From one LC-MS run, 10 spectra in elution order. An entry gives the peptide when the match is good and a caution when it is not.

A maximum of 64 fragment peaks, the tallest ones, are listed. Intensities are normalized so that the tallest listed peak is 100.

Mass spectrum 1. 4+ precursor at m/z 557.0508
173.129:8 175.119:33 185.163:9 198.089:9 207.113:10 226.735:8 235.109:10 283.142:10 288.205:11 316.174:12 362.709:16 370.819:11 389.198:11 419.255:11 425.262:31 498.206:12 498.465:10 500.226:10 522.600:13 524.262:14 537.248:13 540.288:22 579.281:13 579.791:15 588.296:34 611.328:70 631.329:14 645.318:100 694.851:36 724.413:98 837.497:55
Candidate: (+57.02)-LSHVHISESQNVIIADHIR, probability 0.40; LSHVH(+57.02)ISESQNVIIADHIR, probability 0.15; LSH(+57.02)VHISESQNVIIADHIR, probability 0.15
Marked peaks, taking the likeliest candidate: 175.119 -> y1; 288.205 -> y2; 316.174 -> b5++; 362.709 -> y6++; 419.255 -> y7++; 425.262 -> y3; 524.262 -> b9++; 540.288 -> y4; 579.791 -> b10-NH3++; 588.296 -> b10++; 611.328 -> y5; 631.329 -> b5; 645.318 -> b11++; 694.851 -> b12++; 724.413 -> y6; 837.497 -> y7

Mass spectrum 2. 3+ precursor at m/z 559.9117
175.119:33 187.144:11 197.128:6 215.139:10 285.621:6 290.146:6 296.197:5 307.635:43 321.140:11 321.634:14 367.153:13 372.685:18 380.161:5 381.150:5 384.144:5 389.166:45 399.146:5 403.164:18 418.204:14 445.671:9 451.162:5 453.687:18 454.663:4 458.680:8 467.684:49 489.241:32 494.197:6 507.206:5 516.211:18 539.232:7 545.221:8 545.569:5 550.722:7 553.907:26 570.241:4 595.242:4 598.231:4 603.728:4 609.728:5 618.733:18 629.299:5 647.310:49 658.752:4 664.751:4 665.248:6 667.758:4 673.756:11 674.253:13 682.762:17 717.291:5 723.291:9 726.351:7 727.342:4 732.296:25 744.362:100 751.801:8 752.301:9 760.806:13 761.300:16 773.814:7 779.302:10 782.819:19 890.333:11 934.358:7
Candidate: LTVQFYEPSAAQDR plus an iron(III) ion in place of three protons (+52.911 Da), site not determined, probability 0.90
Marked peaks: 175.119 -> y1; 187.144 -> a2; 197.128 -> b2-H2O; 215.139 -> b2; 290.146 -> y2; 296.197 -> b3-H2O; 372.685 -> y7++; 418.204 -> y3; 489.241 -> y4; 553.907 -> p-H2O+++; 609.728 -> y10-H2O++; 618.733 -> y10++; 629.299 -> y6-H2O; 647.310 -> y6; 673.756 -> y11-H2O++; 674.253 -> y11-H2O++ isotope; 682.762 -> y11++; 723.291 -> y12-H2O++; 726.351 -> y7-H2O; 727.342 -> y7-NH3; 732.296 -> y12++; 744.362 -> y7; 773.814 -> y13-H2O++; 782.819 -> y13++; 934.358 -> b7

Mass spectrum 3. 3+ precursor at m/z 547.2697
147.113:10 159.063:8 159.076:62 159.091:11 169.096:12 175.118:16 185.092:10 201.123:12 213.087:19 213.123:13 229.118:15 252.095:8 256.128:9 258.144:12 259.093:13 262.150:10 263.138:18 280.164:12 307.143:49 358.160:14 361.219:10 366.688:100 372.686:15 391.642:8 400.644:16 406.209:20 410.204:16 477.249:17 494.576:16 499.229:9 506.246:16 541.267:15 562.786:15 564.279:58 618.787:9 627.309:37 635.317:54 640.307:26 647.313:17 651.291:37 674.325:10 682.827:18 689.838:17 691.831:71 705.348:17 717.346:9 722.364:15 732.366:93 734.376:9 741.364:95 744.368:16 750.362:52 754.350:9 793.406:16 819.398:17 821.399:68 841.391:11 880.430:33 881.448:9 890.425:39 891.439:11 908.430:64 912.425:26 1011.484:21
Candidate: no reliable match

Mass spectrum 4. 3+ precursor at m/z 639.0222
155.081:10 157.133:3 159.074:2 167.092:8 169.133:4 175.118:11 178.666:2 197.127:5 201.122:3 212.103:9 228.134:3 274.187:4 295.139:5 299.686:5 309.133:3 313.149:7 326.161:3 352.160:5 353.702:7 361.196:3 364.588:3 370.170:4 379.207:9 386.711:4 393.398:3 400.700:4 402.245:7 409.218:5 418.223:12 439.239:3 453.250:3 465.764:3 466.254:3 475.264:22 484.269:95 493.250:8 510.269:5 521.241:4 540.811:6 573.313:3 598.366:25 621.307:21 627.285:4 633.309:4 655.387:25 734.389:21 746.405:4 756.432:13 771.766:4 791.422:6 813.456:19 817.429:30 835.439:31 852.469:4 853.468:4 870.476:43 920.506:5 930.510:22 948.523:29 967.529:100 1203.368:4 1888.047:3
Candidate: ALH(+57.02)NQITLPGGTGPVQVR, probability 0.40; (+57.02)-ALHNQITLPGGTGPVQVR, probability 0.35
Marked peaks, taking the likeliest candidate: 155.081 -> int(PG); 157.133 -> a2; 159.074 -> int(GT); 169.133 -> int(PV-CO); 175.118 -> y1; 197.127 -> int(PV); 212.103 -> int(PGG); 228.134 -> int(VQ); 274.187 -> y2; 299.686 -> y5++; 313.149 -> int(PGGT); 361.196 -> b3-H2O; 370.170 -> int(PGGTG); 379.207 -> b3; 402.245 -> y3; 409.218 -> b7-H2O++; 418.223 -> b7++; 465.764 -> b8-H2O++; 466.254 -> b8-NH3++; 475.264 -> y10-H2O++; 484.269 -> y10++; 493.250 -> b4; 540.811 -> y11++; 598.366 -> y5; 621.307 -> b5; 655.387 -> y6; 734.389 -> b6; 756.432 -> y7; 813.456 -> y8; 817.429 -> b7-H2O; 835.439 -> b7; 852.469 -> y9-H2O; 853.468 -> y9-H2O isotope; 870.476 -> y9; 930.510 -> b8-H2O; 948.523 -> b8; 967.529 -> y10

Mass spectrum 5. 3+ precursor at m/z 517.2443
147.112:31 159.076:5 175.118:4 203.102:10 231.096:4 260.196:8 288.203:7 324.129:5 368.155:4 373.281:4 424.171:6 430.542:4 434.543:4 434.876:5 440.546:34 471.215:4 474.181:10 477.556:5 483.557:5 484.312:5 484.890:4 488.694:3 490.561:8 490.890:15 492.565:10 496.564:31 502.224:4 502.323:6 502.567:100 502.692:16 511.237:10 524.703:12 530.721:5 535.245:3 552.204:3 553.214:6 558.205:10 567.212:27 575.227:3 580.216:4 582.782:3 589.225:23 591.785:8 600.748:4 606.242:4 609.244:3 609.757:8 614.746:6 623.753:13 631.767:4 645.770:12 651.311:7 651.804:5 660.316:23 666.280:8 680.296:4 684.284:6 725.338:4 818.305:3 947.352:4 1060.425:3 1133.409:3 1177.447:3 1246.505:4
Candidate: TEHIQSGLEELIK with an iron(III) ion in place of three protons (+52.911 Da) (unlocalised), probability 0.90
Marked peaks: 147.112 -> y1; 203.102 -> a2; 231.096 -> b2; 260.196 -> y2; 368.155 -> b3; 373.281 -> y3; 440.546 -> y11+++; 471.215 -> y8++; 483.557 -> y12+++; 484.312 -> y4-H2O; 502.323 -> y4; 511.237 -> p-H2O+++; 524.703 -> b9++; 535.245 -> y9++; 580.216 -> b10-H2O++; 582.782 -> y10-H2O++; 589.225 -> b10++; 591.785 -> y10++; 645.770 -> b11++; 651.311 -> y11-H2O++; 651.804 -> y11-NH3++; 660.316 -> y11++; 666.280 -> y5-H2O; 684.284 -> y5; 1177.447 -> b10

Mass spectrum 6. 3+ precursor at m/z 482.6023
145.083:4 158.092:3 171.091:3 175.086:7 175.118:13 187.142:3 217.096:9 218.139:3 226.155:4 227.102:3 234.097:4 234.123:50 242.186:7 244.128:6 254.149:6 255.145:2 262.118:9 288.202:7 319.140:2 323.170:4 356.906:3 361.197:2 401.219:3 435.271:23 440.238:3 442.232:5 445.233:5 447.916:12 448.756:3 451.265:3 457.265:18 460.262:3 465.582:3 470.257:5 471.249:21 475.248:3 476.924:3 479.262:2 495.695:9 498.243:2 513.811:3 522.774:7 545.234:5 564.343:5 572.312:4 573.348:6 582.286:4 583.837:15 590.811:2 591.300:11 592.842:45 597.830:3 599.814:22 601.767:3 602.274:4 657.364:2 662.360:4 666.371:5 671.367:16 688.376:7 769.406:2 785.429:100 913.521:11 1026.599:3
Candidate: NFGTIKPD(-18.01)GVFLR, probability 0.60
Marked peaks: 158.092 -> y1-NH3; 175.118 -> y1; 218.139 -> y3++; 226.155 -> int(KP); 234.123 -> a2; 242.186 -> int(IK); 262.118 -> b2; 288.202 -> y2; 319.140 -> b3; 323.170 -> int(KPD(-18.01)); 435.271 -> y3; 448.756 -> y8-NH3++; 457.265 -> y8++; 476.924 -> p-NH3+++; 513.811 -> y9++; 583.837 -> y11-H2O++; 592.842 -> y11++; 657.364 -> y12-H2O++; 666.371 -> y12++; 688.376 -> y6; 785.429 -> y7; 913.521 -> y8; 1026.599 -> y9

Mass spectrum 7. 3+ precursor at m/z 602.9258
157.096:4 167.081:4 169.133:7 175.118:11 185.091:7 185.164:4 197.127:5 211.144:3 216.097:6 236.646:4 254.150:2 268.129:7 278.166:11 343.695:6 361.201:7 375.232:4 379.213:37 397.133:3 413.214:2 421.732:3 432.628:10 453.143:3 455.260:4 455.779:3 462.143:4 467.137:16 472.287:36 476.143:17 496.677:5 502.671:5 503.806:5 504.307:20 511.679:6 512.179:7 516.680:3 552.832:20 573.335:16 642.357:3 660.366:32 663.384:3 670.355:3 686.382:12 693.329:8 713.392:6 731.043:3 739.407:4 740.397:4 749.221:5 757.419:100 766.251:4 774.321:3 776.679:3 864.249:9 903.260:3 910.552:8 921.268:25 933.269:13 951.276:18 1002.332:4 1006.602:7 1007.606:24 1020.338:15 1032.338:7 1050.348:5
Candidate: SQFAFDDSVPSTPLSR + an iron(III) ion in place of three protons (+52.911 Da) (site open), probability 0.90
Marked peaks: 157.096 -> int(PS-CO); 167.081 -> int(PS-H2O); 169.133 -> int(VP-CO); 175.118 -> y1; 185.091 -> int(PS); 197.127 -> int(VP); 211.144 -> int(PL); 216.097 -> b2; 236.646 -> y4++; 278.166 -> y5-H2O++; 375.232 -> y3; 379.213 -> y7++; 455.260 -> y4-NH3; 472.287 -> y4; 573.335 -> y5; 642.357 -> y6-H2O; 660.366 -> y6; 739.407 -> y7-H2O; 740.397 -> y7-NH3; 749.221 -> b6; 757.419 -> y7; 864.249 -> b7; 933.269 -> b8-H2O; 951.276 -> b8; 1032.338 -> b9-H2O; 1050.348 -> b9

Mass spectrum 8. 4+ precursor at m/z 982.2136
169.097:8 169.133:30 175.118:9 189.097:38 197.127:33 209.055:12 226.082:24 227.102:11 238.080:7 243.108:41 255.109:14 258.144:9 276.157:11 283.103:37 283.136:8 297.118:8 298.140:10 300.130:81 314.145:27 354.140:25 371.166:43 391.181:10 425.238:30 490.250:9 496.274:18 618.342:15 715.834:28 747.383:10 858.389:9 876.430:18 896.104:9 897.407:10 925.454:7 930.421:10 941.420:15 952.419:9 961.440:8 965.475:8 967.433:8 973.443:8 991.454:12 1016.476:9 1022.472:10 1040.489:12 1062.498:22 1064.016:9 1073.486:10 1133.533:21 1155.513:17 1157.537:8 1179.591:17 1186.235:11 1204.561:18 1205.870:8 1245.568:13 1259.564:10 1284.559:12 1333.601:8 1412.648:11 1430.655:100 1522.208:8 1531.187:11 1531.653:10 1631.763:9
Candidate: (+57.02)-NQAPVLDAPFANHLGNGYSASSNLPEAAADEEKVDEK, probability 0.25; NQAPVLDAPFANH(+57.02)LGNGYSASSNLPEAAADEEKVDEK, probability 0.10
Marked peaks, taking the likeliest candidate: 169.097 -> int(AP); 169.133 -> int(PV-CO); 197.127 -> int(PV); 227.102 -> int(PE); 258.144 -> y2-H2O; 276.157 -> y2; 283.103 -> b2-NH3; 298.140 -> int(PEA); 300.130 -> b2; 354.140 -> b3-NH3; 371.166 -> b3; 391.181 -> y3; 425.238 -> int(PVLD); 490.250 -> y4; 496.274 -> int(PVLDA); 618.342 -> y5; 715.834 -> y13++; 747.383 -> y6; 876.430 -> y7; 973.443 -> y8-H2O; 991.454 -> y8; 1062.498 -> y9; 1133.533 -> y10; 1204.561 -> y11; 1333.601 -> y12; 1412.648 -> y13-H2O; 1430.655 -> y13; 1522.208 -> y29-NH3++

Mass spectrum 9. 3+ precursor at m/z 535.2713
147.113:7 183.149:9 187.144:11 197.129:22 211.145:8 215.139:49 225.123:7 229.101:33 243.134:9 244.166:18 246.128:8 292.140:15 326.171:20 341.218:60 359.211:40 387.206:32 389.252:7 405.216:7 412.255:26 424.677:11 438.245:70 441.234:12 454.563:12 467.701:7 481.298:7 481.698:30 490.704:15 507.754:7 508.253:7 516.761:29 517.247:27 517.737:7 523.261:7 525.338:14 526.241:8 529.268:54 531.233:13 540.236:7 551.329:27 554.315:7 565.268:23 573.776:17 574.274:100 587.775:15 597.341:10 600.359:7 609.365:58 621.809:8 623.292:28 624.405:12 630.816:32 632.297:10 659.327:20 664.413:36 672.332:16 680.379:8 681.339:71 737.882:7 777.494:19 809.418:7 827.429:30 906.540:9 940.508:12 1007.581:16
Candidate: ELTLDIQNVIAPPK, carrying an iron(III) ion in place of three protons (+52.911 Da) at an undetermined site, probability 0.90
Marked peaks: 147.113 -> y1; 215.139 -> a2; 225.123 -> b2-H2O; 243.134 -> b2; 244.166 -> y2; 326.171 -> b3-H2O; 341.218 -> y3; 412.255 -> y4; 454.563 -> y12+++; 525.338 -> y5; 529.268 -> p-H2O+++; 565.268 -> y10-H2O++; 574.274 -> y10++; 621.809 -> y11-H2O++; 624.405 -> y6; 630.816 -> y11++; 672.332 -> y12-H2O++; 681.339 -> y12++; 737.882 -> y13++

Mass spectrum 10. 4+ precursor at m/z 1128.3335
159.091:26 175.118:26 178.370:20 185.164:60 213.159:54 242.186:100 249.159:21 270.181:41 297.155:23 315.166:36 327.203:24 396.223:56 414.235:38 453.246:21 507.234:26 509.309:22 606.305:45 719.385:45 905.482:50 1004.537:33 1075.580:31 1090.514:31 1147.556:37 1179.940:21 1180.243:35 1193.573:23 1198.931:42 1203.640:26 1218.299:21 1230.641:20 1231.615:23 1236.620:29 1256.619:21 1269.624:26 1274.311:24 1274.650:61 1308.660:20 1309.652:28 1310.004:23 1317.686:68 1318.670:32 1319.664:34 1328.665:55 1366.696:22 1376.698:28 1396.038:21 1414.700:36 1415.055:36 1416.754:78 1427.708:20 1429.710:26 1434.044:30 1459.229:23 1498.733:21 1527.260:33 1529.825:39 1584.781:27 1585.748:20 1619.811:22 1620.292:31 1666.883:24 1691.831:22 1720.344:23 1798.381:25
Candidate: LVNSIYILGVTVADH(+57.02)DNSINVFEC(+57.02)IHIVNQAVSVIVTAC(+57.02)R, probability 0.55; LVNSIYILGVTVAD(+57.02)HDNSINVFEC(+57.02)IHIVNQAVSVIVTAC(+57.02)R, probability 0.05; LVNSIYILGVTVADHDNSINVFEC(+57.02)IH(+57.02)IVNQAVSVIVTAC(+57.02)R, probability 0.05
Marked peaks, taking the likeliest candidate: 175.118 -> y1; 185.164 -> a2; 213.159 -> b2; 270.181 -> int(LGV); 297.155 -> int(NSI-H2O); 315.166 -> int(NSI); 327.203 -> b3; 396.223 -> b4-H2O; 414.235 -> b4; 453.246 -> y8++; 507.234 -> y4; 509.309 -> b5-H2O; 606.305 -> y5; 719.385 -> y6; 905.482 -> y8; 1004.537 -> y9; 1075.580 -> y10; 1179.940 -> y31+++; 1198.931 -> y32+++; 1203.640 -> y11; 1231.615 -> b33+++; 1236.620 -> y33+++; 1274.311 -> y34+++; 1274.650 -> y34+++ isotope; 1317.686 -> y12; 1328.665 -> y35+++; 1416.754 -> y13; 1429.710 -> y25++; 1529.825 -> y14; 1619.811 -> y28++; 1666.883 -> y15

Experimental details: Biological source: Arabidopsis thaliana. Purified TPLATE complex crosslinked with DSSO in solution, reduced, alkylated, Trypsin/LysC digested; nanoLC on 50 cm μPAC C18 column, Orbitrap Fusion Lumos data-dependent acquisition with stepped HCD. Protein cleavage by trypsin.